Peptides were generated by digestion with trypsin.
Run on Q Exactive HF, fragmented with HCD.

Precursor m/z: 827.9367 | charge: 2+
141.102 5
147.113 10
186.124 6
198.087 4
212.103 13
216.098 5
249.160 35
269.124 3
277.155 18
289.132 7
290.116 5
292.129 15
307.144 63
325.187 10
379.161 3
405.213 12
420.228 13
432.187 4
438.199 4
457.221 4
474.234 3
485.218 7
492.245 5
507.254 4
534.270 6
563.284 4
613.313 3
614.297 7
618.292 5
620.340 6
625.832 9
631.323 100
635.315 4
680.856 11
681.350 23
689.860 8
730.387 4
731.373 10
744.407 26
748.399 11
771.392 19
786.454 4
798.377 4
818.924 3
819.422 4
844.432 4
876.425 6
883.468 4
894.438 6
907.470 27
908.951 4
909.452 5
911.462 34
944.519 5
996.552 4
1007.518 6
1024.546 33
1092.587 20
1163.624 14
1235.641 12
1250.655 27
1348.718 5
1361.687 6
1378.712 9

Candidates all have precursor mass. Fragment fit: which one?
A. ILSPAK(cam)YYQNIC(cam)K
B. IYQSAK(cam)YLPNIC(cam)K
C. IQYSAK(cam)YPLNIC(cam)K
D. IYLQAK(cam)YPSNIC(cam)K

B

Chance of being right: 90%
Identified fragments: 147.11 (y1+), 198.09 (int. QS-H2O), 212.10 (int. PN), 216.10 (int. QS), 249.16 (a2+), 277.16 (b2+), 289.13 (y2-H2O+), 290.12 (y2-NH3+), 292.13 (int. YQ), 307.14 (y2+), 325.19 (int. LPN), 379.16 (int. YQS), 405.21 (b3+), 420.23 (y3+), 474.23 (b4-H2O+), 485.22 (int. PNIC(cam)), 492.25 (b4+), 507.25 (int. SAK(cam)Y), 534.27 (y4+), 563.28 (b5+), 614.30 (y5-NH3+), 625.83 (y10++), 631.32 (y5+), 680.86 (y11-H2O++), 681.35 (y11-NH3++), 689.86 (y11++), 730.39 (b6-H2O+), 731.37 (b6-NH3+), 744.41 (y6+), 748.40 (b6+), 771.39 (y12++), 818.92 (precursor-H2O++), 819.42 (precursor-NH3++), 883.47 (a7+), 894.44 (b7-NH3+), 907.47 (y7+), 911.46 (b7+), 996.55 (a8+), 1007.52 (b8-NH3+), 1024.55 (b8+), 1092.59 (y8+), 1163.62 (y9+), 1235.64 (b10+), 1250.66 (y10+), 1348.72 (b11+), 1361.69 (y11-NH3+), 1378.71 (y11+)